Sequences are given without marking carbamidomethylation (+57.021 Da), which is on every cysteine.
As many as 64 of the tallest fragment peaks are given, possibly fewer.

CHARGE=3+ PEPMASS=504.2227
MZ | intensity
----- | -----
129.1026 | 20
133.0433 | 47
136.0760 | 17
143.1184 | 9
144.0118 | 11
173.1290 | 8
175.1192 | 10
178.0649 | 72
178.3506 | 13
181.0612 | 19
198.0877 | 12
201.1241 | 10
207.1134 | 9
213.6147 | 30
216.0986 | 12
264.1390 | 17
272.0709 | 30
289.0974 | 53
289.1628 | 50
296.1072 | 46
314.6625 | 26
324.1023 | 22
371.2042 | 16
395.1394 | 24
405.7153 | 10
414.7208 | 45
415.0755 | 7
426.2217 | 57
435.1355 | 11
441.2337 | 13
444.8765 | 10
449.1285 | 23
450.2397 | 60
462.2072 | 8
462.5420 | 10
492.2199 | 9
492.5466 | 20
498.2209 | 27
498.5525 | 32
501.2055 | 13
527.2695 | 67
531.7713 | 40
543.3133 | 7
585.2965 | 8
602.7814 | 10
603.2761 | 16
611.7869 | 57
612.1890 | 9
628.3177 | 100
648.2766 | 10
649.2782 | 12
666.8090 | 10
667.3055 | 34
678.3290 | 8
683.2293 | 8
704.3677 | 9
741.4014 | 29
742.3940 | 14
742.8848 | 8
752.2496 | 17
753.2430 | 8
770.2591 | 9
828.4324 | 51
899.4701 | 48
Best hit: CQCYASLTTHGGR
Probability: 0.99
Calculated mass: 1509.6453 Da
Mass error: +0.7 ppm
Neutral mass: 1509.646 Da
Explained peaks:
ion	m/z
y6	628.3177
y5	527.2695
y9^2	450.2397
y4	426.2217
y11^2	611.7869
b2	289.0974
y8	828.4324
y3	289.1628
y9	899.4701
a1	133.0433
internal CY-CO	296.1072
y8^2	414.7208
y10^2	531.7713
y12-NH3^2	667.3055
prec-NH3^3	498.5525
y4^2	213.6147
b2-NH3	272.0709
y7	741.4014
prec-H2O^3	498.2209
y6^2	314.6625
internal CYA	395.1394
b3	449.1285
internal CY	324.1023
y5^2	264.1390
immonium Y	136.0760
b6-H2O	752.2496
y7^2	371.2042
y11-NH3^2	603.2761
y9-H2O^2	441.2337
y8-H2O^2	405.7153
y12-H2O^2	666.8090
y1	175.1192
y11-H2O^2	602.7814
internal SL	201.1241
b6	770.2591
b4	612.1890
internal SL-CO	173.1290
b5	683.2293

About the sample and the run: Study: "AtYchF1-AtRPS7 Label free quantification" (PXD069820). Material from Arabidopsis thaliana was analysed. enzyme=trypsin. Instrument: Orbitrap Fusion Lumos (fragmentation by HCD).